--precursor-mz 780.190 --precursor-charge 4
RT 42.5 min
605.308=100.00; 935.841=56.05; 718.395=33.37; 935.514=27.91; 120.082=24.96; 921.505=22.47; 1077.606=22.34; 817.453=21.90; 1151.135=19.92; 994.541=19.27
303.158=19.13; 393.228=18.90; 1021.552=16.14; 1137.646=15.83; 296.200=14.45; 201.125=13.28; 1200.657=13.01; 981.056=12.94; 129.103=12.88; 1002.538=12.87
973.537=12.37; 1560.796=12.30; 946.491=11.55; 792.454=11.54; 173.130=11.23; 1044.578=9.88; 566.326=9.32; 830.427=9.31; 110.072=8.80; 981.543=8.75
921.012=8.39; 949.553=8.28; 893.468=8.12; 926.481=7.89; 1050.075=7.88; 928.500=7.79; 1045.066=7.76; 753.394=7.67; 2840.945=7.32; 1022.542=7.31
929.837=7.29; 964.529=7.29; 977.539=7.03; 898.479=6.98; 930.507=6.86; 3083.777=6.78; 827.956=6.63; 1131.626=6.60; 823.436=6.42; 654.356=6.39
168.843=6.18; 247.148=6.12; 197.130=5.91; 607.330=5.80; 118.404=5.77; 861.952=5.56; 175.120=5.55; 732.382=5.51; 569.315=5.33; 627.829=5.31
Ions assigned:
m/z 110.072: immonium H
m/z 120.082: immonium F
m/z 173.130: a2
m/z 175.120: y1
m/z 197.130: int PV
m/z 201.125: b2
m/z 247.148: int FV
m/z 296.200: b3-H2O
m/z 303.158: y5 2+
m/z 393.228: y3
m/z 605.308: y5
m/z 718.395: y6
m/z 817.453: y7
m/z 935.514: y26 3+
m/z 935.841: y26 3+ isotope
m/z 964.529: y8
m/z 1021.552: y9
m/z 1077.606: b21 2+
m/z 1151.135: b22 2+
m/z 1200.657: b23 2+
m/z 1560.796: y15
Peptide: LSLPVLAVRPFNHIGPGQAEGFVIPDFAR - probable, 90%
Bond coverage: 10 of 28; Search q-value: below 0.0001; Protein match: GDP-6-deoxy-D-mannose reductase (DEACI_0201, A0A8S0Y1K7); Position in protein: 241-269; Precursor neutral mass: 3116.731 Da

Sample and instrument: The material is from Acididesulfobacillus acetoxydans. Sample conditions: strain: DSM 29876; material: cells; medium: anoxic basal medium with glycerol and yeast extract; time: mid-exponential phase; treatment: nitrate as electron acceptor (20 mM nitrate). The proteins underwent trypsin digestion. Fragmentation was carried out by HCD, with Orbitrap Exploris 480 as the instrument.